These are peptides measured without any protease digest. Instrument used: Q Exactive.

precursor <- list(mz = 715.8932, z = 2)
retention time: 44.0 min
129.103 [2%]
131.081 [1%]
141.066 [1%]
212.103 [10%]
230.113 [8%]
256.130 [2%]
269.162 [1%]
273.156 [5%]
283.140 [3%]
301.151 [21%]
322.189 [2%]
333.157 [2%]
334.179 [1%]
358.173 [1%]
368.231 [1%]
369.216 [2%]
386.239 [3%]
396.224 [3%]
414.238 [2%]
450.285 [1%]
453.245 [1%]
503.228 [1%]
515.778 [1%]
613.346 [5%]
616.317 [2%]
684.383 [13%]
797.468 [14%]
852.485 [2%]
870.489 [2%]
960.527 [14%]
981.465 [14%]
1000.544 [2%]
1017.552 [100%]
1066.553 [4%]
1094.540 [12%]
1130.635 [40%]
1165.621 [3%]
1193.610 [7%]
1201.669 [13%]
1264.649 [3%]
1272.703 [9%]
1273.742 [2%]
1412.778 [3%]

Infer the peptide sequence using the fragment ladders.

The neutral mass of the precursor (m/z 715.8932, 2+) is 1429.772 Da.

y ladder (C-terminus first), start = water + proton (19.018):
y2 322.189: +303.171 = maybe F + R; order not shown
y3 450.285: +128.096 = K
y4 613.346: +163.061 = Y
y5 684.383: +71.037 = A
y6 797.468: +113.085 = L/I
y7 960.527: +163.059 = Y
y8 1017.552: +57.025 = G
y9 1130.635: +113.083 = L/I
y10 1201.669: +71.034 = A
y11 1272.703: +71.034 = A
The gap from the last y ion to the whole peptide (MH+) is 158.08, which corresponds to maybe A + S, or G + T; order not shown

Stepping through the b ions from the N-terminus, beginning from a proton (1.007):
b? 230.113: +229.106 = maybe Q + T; order not shown
b? 301.151: +71.038 = A
b? 414.238: +113.087 = L/I

Partial sequence: (158.08 Da)AALGYLAYK(303.171 Da). L stands for leucine or isoleucine, which have the same mass.

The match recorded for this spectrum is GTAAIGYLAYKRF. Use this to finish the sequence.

158.08 = GT (calculated 158.069)
303.171 = RF (calculated 303.170)
Its calculated mass is 1429.772 Da, and the precursor gives 1429.772.

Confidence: 99%
Peaks accounted for: a2 at 131.081, b2-H2O at 141.066, b3-H2O at 212.103, b3 at 230.113, a4 at 273.156, b4-H2O at 283.140, b4 at 301.151, y2 at 322.189, a5 at 386.239, b5-H2O at 396.224, b5 at 414.238, y3 at 450.285, b6-H2O at 453.245, y4 at 613.346, y5 at 684.383, y6 at 797.468, y7 at 960.527, y8 at 1017.552, y9 at 1130.635, y10 at 1201.669, y11 at 1272.703